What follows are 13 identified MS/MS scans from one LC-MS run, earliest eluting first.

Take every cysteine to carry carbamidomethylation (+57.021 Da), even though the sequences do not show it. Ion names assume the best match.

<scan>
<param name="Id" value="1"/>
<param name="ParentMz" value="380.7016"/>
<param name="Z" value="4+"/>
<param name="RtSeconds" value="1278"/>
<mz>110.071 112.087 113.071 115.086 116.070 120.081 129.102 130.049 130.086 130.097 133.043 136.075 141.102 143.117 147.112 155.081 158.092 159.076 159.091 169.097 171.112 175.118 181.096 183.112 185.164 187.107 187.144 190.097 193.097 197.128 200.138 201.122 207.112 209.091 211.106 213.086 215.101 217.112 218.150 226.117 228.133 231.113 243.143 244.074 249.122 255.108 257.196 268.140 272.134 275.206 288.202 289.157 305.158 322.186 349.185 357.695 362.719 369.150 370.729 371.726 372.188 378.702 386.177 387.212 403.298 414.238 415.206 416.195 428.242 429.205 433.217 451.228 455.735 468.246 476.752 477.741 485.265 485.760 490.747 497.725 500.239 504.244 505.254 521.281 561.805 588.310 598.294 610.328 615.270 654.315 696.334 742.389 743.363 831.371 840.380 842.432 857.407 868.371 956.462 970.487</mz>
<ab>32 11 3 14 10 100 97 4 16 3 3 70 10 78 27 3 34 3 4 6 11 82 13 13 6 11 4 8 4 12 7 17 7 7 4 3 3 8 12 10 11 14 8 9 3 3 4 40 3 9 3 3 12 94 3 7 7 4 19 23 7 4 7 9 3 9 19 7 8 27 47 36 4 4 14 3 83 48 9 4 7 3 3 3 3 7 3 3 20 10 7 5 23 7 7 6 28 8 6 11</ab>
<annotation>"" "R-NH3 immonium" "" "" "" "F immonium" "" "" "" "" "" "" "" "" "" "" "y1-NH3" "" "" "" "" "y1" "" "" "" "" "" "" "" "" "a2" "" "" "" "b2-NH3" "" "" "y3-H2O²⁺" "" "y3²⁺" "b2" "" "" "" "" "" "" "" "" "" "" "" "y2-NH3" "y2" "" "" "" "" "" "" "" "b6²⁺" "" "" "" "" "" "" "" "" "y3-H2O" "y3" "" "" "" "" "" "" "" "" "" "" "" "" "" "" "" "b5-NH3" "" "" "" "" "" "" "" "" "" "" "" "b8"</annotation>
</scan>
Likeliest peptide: INKDREVDVEFR
Conf.: near certain, 99%
Other candidates: none close
Protein's organism: Phaeodactylum tricornutum; Order not fixed by the main ion series: I1-N2, K3-E6, V7-D8

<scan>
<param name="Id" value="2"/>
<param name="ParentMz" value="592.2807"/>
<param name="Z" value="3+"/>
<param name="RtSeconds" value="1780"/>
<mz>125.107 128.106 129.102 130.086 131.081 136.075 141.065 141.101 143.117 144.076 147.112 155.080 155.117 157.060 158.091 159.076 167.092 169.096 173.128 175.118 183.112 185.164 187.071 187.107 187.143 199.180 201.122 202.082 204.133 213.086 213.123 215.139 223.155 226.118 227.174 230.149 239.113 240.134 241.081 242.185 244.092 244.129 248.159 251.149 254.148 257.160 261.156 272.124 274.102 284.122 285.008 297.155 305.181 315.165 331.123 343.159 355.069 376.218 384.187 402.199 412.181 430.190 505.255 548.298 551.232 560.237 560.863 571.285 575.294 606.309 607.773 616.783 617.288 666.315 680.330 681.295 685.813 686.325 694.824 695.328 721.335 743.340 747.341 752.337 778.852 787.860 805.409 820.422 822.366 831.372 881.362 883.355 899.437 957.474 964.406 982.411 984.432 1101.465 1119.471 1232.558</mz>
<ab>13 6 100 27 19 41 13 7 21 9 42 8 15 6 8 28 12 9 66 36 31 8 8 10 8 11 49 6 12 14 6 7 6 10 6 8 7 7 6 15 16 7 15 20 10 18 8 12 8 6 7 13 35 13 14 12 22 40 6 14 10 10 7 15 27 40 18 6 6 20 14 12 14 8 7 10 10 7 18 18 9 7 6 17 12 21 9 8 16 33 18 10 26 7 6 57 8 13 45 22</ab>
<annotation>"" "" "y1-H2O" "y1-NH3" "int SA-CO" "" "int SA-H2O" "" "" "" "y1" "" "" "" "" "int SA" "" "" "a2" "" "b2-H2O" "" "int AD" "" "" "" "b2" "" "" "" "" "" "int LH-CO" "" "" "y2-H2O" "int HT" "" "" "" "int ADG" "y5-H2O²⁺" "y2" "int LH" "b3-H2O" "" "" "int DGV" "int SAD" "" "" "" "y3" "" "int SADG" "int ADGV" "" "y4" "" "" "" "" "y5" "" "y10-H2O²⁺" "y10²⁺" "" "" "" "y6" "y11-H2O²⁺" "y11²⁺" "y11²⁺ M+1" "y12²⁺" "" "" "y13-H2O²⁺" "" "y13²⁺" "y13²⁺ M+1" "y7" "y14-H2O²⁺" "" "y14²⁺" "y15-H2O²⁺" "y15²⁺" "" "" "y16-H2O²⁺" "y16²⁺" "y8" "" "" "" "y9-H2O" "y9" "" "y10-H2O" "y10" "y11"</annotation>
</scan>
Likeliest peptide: LSADGVLHTCDTEAGTK
Conf.: near certain, 99%
Other candidates: none close
Protein's organism: Phaeodactylum tricornutum; Order not fixed by the main ion series: none

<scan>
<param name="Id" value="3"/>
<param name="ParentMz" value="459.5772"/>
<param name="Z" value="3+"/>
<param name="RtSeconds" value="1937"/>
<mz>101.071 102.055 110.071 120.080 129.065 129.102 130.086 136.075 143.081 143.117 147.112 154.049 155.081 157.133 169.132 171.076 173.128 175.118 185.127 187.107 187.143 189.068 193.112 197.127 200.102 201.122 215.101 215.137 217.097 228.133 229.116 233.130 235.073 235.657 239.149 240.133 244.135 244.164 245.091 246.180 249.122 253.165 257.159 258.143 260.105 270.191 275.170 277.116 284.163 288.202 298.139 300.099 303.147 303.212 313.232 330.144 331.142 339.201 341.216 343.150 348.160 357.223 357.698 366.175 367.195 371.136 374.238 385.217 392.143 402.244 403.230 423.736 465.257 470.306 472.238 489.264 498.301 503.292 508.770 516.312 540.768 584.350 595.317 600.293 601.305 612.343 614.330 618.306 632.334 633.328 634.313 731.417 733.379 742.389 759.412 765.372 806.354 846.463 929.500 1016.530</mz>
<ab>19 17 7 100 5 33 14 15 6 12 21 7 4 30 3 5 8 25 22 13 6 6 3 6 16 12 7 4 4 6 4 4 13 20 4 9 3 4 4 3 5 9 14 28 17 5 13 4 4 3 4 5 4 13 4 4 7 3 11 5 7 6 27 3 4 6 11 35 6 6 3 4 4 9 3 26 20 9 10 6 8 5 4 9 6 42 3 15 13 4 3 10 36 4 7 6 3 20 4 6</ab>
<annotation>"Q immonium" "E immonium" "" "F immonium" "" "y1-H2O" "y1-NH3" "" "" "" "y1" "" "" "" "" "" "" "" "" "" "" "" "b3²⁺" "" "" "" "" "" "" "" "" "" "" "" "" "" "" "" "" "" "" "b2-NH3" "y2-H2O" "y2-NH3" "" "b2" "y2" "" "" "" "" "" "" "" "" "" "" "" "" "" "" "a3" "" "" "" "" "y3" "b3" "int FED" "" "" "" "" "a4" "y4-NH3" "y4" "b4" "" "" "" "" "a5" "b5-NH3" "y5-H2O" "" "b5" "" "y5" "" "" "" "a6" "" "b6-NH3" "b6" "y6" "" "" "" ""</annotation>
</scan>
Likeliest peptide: LRDINFEDVQK
Conf.: near certain, 99%
Other candidates: none close
Protein's organism: Phaeodactylum tricornutum; Order not fixed by the main ion series: L1-R2

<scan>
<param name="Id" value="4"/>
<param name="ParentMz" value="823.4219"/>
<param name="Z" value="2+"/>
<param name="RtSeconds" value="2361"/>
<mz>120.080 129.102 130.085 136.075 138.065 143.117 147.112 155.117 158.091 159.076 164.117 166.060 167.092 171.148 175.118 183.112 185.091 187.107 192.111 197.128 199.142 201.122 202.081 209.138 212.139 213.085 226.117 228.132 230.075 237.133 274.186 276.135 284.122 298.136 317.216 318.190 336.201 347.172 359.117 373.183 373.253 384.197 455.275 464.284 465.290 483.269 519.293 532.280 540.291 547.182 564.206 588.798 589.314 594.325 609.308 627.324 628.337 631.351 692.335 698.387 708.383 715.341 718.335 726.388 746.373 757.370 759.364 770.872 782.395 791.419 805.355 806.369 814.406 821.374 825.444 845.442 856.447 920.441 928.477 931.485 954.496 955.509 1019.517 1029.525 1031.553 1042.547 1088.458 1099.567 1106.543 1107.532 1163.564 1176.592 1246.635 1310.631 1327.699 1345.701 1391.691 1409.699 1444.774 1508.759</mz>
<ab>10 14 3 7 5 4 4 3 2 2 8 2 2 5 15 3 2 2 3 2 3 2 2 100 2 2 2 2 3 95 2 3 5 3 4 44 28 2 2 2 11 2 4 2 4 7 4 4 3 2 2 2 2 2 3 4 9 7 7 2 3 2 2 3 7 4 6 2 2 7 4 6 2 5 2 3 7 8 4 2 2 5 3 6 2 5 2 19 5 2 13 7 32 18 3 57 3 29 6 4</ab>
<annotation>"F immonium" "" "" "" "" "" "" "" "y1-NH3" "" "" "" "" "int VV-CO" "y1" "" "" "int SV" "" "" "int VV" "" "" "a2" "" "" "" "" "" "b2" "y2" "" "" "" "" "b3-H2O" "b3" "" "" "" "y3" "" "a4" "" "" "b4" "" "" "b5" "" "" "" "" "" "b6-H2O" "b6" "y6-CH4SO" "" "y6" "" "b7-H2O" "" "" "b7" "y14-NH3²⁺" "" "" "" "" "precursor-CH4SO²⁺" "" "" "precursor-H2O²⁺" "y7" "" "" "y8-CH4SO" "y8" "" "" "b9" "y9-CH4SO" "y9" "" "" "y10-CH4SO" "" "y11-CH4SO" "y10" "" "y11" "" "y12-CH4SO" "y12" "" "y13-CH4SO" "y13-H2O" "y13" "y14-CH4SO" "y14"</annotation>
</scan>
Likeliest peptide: HVVFGSVVEGM[Oxidation]DVVR
Conf.: near certain, 99%
Other candidates: none close
Protein's organism: Phaeodactylum tricornutum; Order not fixed by the main ion series: G10-D12

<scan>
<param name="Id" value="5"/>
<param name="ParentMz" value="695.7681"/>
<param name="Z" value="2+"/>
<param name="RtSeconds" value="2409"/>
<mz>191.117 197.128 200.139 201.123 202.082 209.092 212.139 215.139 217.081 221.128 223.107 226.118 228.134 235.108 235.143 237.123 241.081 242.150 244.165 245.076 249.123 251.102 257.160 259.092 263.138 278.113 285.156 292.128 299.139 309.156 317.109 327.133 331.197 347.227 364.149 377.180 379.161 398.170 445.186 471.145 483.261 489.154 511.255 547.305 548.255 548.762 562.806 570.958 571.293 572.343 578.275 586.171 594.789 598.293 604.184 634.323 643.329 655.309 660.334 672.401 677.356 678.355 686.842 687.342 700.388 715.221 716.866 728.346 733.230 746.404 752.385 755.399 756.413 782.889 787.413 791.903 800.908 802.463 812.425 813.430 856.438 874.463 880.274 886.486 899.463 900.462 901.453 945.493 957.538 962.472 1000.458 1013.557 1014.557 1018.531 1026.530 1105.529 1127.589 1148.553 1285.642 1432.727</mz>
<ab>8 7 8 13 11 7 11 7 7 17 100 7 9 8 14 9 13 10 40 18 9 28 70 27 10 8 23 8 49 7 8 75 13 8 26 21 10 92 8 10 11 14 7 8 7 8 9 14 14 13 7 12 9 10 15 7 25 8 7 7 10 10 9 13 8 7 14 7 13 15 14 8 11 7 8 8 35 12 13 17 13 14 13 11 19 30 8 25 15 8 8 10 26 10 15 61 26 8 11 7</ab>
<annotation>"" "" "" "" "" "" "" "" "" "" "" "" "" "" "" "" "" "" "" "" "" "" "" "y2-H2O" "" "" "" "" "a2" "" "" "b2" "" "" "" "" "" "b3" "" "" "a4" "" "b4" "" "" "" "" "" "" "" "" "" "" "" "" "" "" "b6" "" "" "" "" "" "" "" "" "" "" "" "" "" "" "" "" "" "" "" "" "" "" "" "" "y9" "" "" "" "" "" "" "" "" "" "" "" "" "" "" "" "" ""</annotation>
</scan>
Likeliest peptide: YYAISGGDGDDEE
Conf.: very likely, 90%
Other candidates: none close
Protein's organism: Phaeodactylum tricornutum; Order not fixed by the main ion series: S5-G6, G7-E13
Probably mixed in: VYNLSGPGPITDR (2+, m/z 694.86): b2 (263.138), b3 (377.180), b6 (634.323), y7 (755.399), y8 (812.425), y9 (899.463)

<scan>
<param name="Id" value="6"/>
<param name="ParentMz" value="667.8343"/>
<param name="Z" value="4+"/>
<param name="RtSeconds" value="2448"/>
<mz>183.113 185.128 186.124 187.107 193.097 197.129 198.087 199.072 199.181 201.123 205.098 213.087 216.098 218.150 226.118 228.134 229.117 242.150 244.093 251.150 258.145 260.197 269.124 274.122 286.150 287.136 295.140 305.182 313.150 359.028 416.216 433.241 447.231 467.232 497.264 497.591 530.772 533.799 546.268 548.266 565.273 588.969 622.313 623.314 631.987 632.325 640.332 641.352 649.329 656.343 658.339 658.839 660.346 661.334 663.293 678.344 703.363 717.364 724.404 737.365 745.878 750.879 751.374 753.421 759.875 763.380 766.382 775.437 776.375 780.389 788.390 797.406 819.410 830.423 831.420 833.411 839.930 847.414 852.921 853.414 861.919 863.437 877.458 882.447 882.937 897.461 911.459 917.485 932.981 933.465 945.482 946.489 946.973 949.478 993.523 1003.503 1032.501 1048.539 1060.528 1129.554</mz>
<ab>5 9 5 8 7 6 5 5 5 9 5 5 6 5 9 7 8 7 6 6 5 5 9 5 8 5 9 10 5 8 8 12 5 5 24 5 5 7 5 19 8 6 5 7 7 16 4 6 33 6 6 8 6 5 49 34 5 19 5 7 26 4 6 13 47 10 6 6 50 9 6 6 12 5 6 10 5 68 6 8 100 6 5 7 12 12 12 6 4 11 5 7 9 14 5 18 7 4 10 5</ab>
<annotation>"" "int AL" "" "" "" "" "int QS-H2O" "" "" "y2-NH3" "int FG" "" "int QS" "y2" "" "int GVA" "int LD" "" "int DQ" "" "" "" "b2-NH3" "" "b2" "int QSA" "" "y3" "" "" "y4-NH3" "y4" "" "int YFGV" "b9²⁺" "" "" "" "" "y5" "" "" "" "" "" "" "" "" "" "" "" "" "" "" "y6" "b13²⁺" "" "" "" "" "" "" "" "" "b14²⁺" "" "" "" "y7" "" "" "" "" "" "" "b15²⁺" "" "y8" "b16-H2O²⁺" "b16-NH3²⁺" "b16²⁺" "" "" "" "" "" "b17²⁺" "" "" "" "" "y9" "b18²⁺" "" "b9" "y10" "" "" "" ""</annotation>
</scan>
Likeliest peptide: ERPGRKPGDFGTGYFGVALDDQSAK
Conf.: near certain, 99%
Other candidates: none close
Protein's organism: Phaeodactylum tricornutum; Order not fixed by the main ion series: E1-R2, P3-D9, F10-G13, A24-K25

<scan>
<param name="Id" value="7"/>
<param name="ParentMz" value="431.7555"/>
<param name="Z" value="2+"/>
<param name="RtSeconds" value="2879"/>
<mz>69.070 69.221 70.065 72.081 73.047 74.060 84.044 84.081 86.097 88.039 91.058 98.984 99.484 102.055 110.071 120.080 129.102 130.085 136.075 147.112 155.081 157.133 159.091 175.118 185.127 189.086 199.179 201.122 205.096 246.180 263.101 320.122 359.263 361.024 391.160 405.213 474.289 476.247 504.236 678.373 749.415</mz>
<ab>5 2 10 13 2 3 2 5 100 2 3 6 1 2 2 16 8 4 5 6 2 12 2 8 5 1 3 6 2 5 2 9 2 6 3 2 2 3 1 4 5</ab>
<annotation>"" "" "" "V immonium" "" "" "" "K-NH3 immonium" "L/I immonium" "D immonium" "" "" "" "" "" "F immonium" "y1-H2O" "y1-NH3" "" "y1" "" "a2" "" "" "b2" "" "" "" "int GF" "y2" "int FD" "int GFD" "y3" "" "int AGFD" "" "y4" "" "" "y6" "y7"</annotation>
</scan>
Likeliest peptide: IAGFDLVK
Conf.: near certain, 99%
Other candidates: none close
Protein's organism: Phaeodactylum tricornutum; Order not fixed by the main ion series: G3-F4

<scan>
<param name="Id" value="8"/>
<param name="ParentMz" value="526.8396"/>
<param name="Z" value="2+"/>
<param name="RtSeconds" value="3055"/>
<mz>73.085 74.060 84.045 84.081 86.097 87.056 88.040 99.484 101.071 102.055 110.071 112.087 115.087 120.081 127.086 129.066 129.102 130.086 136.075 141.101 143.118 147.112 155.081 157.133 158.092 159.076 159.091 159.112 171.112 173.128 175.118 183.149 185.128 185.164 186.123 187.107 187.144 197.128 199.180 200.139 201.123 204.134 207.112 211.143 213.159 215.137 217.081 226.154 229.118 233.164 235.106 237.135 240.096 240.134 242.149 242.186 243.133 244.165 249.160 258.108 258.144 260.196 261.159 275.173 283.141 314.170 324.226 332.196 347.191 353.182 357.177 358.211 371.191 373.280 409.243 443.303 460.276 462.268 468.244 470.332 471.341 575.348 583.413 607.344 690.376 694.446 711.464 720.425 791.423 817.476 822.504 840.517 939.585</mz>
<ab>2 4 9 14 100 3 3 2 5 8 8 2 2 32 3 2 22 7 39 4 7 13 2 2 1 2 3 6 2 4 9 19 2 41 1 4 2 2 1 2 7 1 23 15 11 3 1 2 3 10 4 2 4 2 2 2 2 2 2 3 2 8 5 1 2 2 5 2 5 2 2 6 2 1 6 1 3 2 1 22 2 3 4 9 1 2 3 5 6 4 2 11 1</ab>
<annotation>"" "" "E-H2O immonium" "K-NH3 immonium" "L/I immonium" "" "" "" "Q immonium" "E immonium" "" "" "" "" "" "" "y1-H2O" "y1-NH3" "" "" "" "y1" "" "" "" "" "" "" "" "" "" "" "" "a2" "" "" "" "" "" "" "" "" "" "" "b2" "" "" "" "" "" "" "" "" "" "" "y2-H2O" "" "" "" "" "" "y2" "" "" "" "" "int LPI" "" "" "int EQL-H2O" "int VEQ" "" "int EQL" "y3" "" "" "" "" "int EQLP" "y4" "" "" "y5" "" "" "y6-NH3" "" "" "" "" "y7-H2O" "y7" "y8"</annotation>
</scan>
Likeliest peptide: LVEQLPILK
Conf.: near certain, 99%
Other candidates: none close
Protein's organism: Phaeodactylum tricornutum; Order not fixed by the main ion series: E3-Q4
Probably mixed in: FLTDLSISR (2+, m/z 526.29): y1 (175.118), b2 (261.159), y4 (462.268), y5 (575.348), y6 (690.376), y7 (791.423)

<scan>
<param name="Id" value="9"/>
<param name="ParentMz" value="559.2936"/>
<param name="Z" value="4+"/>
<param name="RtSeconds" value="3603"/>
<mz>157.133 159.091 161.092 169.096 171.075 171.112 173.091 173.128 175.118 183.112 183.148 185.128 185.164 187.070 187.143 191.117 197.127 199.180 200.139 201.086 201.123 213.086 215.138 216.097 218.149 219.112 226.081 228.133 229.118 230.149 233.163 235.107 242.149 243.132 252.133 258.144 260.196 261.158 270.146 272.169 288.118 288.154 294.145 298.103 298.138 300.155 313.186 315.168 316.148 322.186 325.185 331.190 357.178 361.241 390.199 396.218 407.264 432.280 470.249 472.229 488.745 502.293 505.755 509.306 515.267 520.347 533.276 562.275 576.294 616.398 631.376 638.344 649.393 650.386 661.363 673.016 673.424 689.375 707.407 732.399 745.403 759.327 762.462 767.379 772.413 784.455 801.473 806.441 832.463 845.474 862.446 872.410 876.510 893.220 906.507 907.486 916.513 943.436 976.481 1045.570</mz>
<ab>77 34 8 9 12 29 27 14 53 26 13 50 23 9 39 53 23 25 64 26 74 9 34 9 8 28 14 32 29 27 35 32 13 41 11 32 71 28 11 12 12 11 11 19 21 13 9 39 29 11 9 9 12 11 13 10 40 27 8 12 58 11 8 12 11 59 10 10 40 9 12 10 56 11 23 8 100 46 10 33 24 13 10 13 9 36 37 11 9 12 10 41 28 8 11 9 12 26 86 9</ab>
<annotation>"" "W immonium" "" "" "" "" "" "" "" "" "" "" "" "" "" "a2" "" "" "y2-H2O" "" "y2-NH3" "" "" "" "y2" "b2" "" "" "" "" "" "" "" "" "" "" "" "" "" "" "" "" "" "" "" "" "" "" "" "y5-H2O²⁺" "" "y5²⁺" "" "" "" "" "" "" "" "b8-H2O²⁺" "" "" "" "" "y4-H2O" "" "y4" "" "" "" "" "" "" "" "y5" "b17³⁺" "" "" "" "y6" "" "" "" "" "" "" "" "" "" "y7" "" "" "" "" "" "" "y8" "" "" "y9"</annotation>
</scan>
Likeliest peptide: FALDERTQEVEAIAKEWAK
Conf.: very likely, 90%
Other candidates: none close
Protein's organism: Phaeodactylum tricornutum; Order not fixed by the main ion series: F1-A2, L3-V10, E16-W17, A18-K19

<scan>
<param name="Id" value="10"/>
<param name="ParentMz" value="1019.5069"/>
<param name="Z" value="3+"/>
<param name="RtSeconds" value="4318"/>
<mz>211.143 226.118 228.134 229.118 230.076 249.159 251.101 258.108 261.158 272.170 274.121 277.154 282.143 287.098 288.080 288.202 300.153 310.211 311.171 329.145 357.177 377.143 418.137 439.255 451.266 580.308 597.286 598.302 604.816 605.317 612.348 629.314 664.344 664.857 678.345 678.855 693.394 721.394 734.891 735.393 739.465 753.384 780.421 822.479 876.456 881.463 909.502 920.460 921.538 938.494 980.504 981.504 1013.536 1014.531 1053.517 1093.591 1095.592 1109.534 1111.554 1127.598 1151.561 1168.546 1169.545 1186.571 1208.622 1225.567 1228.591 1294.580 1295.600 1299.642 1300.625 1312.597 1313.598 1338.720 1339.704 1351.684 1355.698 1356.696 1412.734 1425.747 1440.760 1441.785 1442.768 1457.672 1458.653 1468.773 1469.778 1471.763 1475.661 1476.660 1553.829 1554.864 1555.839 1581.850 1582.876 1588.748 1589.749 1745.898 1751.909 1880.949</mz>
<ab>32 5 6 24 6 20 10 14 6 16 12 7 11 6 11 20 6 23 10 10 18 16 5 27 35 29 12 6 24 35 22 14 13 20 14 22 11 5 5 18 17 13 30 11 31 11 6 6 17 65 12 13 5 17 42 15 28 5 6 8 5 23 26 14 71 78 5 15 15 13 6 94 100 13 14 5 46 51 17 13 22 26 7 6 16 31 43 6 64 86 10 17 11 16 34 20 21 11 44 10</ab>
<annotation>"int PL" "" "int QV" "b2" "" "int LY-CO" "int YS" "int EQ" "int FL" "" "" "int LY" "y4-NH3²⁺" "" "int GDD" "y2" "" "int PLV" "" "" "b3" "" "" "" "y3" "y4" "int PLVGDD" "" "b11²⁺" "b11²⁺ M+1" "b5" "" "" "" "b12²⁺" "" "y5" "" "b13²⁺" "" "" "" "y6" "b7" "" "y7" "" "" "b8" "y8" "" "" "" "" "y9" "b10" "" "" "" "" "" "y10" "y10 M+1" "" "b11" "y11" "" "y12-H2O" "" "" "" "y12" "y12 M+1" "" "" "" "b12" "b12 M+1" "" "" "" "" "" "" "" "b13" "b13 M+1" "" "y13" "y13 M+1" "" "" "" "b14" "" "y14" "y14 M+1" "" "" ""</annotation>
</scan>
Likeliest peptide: VEQVRPLVGDDFLLYSGDDGTSLEYLR
Conf.: very likely, 90%
Other candidates: none close
Protein's organism: Phaeodactylum tricornutum; Order not fixed by the main ion series: V1-E2, V4-R5, P6-L7, G9-D10, L26-R27

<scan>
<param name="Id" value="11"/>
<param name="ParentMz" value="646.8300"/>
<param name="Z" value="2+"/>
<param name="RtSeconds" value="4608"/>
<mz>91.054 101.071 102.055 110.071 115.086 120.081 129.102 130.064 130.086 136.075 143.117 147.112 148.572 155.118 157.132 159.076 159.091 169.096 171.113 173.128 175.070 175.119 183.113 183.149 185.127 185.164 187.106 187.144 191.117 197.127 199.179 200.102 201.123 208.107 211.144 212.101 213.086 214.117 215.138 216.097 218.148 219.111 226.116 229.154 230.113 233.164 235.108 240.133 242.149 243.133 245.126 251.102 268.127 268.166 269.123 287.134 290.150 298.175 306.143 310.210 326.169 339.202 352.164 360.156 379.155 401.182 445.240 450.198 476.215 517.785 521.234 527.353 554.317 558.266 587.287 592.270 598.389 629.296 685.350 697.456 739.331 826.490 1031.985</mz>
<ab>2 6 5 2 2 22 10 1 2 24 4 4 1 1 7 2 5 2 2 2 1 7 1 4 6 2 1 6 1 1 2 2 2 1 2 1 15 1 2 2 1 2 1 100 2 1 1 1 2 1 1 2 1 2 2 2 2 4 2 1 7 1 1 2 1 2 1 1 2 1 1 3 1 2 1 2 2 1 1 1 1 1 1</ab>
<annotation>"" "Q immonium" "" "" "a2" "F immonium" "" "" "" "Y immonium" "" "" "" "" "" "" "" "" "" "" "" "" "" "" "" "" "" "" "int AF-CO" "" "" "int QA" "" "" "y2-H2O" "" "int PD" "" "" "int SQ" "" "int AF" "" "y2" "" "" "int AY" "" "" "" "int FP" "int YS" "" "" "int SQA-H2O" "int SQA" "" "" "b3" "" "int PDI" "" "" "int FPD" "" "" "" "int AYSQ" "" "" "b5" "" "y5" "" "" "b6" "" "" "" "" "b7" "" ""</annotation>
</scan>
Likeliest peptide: AAYSQAFPDIPL
Conf.: very likely, 90%
Other candidates: none close
Protein's organism: Phaeodactylum tricornutum; Order not fixed by the main ion series: A1-Y3, S4-Q5, P8-I10, P11-L12

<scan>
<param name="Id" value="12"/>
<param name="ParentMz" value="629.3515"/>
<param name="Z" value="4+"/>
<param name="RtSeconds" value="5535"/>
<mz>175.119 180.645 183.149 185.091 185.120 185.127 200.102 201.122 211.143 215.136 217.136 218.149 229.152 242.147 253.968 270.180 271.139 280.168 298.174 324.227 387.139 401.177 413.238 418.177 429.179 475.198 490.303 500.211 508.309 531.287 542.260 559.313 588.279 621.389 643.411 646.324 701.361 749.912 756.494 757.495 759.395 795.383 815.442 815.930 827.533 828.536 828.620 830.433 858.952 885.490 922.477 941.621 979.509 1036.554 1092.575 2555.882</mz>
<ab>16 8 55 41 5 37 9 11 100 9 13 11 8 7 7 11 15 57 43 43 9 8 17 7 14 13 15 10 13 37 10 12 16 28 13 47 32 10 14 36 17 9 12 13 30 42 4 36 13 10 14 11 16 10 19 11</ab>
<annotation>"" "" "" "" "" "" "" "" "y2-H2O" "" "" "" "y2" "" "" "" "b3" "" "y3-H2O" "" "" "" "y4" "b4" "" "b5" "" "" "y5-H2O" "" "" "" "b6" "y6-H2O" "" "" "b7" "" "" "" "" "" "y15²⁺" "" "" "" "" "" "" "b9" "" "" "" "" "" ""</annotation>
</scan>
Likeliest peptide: AAQM[Oxidation]GILALMVHEQLGVPIIPSLP
Conf.: very likely, 90%
Other candidates: none close
Protein's organism: Phaeodactylum tricornutum; Order not fixed by the main ion series: A1-Q3, A8-L9, M10-I20, P21-S22, L23-P24

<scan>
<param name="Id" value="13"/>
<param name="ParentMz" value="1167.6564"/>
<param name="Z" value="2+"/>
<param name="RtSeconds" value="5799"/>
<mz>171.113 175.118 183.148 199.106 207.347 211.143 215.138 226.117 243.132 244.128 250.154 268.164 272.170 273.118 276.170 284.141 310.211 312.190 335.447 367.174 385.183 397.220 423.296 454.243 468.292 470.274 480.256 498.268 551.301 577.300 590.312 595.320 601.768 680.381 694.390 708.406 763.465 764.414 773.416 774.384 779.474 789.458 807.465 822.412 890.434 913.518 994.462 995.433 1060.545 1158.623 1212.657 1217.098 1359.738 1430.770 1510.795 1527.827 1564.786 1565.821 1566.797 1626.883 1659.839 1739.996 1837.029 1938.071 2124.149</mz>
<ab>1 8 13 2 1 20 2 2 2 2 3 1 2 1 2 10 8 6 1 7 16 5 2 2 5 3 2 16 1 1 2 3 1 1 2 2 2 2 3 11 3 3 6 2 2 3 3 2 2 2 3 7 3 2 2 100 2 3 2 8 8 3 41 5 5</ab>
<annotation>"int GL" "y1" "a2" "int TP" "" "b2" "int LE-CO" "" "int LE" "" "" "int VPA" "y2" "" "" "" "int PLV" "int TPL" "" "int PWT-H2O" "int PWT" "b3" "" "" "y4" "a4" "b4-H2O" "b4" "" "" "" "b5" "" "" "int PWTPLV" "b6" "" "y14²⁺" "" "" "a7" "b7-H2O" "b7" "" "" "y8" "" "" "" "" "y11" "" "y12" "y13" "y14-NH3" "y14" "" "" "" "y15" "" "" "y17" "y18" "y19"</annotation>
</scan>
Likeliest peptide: LPWTPLVPAFGLEQFGLPVPR
Conf.: near certain, 99%
Other candidates: none close
Protein's organism: Phaeodactylum tricornutum; Order not fixed by the main ion series: L1-P2, G11-E13, Q14-L17, P18-V19

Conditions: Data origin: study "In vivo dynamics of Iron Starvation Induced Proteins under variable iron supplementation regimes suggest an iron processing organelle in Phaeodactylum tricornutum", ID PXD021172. Biological source: Phaeodactylum tricornutum. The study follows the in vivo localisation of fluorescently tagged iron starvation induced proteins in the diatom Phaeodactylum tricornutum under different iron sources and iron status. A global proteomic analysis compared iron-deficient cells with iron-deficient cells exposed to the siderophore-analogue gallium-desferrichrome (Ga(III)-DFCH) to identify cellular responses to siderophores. Experimental condition: material: cells. Cleavage enzyme: trypsin. Acquisition was done on Q Exactive Plus.